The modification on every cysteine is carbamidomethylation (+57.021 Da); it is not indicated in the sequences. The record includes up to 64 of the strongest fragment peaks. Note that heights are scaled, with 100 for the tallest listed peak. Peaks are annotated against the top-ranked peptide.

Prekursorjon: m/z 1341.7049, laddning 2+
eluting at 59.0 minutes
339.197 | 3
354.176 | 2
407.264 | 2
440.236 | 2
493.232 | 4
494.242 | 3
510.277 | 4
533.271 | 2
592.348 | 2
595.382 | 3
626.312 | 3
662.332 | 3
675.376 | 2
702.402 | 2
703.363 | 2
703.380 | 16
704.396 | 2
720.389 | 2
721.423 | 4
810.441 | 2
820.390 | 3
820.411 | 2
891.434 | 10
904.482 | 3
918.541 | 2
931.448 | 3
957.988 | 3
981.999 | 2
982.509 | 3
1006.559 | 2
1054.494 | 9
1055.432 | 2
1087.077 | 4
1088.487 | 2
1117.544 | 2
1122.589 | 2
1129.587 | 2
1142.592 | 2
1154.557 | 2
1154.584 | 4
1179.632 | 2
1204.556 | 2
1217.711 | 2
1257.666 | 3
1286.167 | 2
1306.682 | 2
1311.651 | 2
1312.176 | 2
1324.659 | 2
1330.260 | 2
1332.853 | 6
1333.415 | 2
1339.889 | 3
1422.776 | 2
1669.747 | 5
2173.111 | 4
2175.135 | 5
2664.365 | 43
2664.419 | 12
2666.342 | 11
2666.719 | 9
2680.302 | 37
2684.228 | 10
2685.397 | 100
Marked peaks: 662.332: y(5), 820.390: y(7) +GT, 891.434: y(8) +A, 1054.494: y(9) +Y, 981.999: y(18)²⁺, 2173.111: y(20) +PL, 1087.077: y(20)²⁺, 1122.589: y(21)²⁺ +A, 1179.632: y(22)²⁺ +N, 493.232: b(5)-NH3, 702.402: b(7)-H2O, 703.380: b(7)-NH3, 982.509: y(18)²⁺+i
Possible identities:
1. QPVNAPLPVDSQVAIVYAGTENLMR, high
Modified residues: none; Elemental formula: C118H192N32O37S; Theoretical neutral mass: 2681.3847 Da; From protein: ATP synthase subunit alpha (atpA, A0A3M7L6V7); Location: 447-471; Taxon: Chryseobacterium nematophagum; Observed mass: 2681.395 Da; Order not fixed by the main ion series: Q1-V3, P6-L7, P8-V16, G19-T20, E21-R25

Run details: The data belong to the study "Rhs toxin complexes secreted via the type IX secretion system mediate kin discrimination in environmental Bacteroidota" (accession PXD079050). Organism(s): Chryseobacterium nematophagum. Experimental condition: material: culture supernatant (secreted proteins); genotype: wild type; time: overnight culture; extract: TCA precipitation. Enzyme: trypsin. These spectra were measured on timsTOF HT.